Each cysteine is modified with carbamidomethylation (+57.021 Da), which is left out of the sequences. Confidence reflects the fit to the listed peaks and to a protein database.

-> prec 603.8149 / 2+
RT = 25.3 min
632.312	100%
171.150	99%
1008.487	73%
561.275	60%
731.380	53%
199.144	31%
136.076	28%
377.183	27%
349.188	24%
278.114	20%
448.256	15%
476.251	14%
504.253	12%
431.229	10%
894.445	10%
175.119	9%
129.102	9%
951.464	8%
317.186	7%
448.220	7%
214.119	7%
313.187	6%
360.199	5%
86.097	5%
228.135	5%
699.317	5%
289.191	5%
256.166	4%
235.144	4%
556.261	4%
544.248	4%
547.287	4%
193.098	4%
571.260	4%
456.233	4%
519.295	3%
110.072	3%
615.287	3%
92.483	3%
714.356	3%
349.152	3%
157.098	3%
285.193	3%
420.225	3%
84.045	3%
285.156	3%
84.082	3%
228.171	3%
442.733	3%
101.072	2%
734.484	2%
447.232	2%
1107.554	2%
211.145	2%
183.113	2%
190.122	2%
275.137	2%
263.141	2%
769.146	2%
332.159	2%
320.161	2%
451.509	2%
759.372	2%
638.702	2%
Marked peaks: 175.119 = y1, 360.199 = y3, 447.232 = y4, 504.253 = y5, 561.275 = y6, 632.312 = y7, 731.380 = y8, 894.445 = y9, 951.464 = y10, 1008.487 = y11, 1107.554 = y12, 199.144 = b2, 256.166 = b3, 313.187 = b4, 476.251 = b5, 544.248 = y6-NH3, 615.287 = y7-NH3, 714.356 = y8-NH3, 171.150 = a2, 228.171 = a3, 285.193 = a4, 448.256 = a5, 129.102 = int(VG-CO), 157.098 = int(VG), 214.119 = int(VGG), 228.135 = int(VAG), 235.144 = int(YV-CO), 263.141 = int(YV), 278.114 = int(GGY), 285.156 = int(VAGG), 320.161 = int(GYV), 377.183 = int(VGGY), 84.045 = Imm-Q-NH3, 101.072 = Imm-Q, 136.076 = Imm-Y
Match: VVGGYVAGGSGQR - 99%
Molecular formula: C51H83N17O17
Precursor mass error: -0.0 ppm
Share of listed intensity explained: 84%
Backbone bonds with an ion: 11 of 12
Stretches of unproven order: G11-Q12

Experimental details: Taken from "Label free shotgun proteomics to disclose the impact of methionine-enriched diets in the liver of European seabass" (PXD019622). Species sampled: Dicentrarchus labrax. Sample details: material: liver; time: 85 days of feeding. enzyme=trypsin. Analysis was carried out on Q Exactive.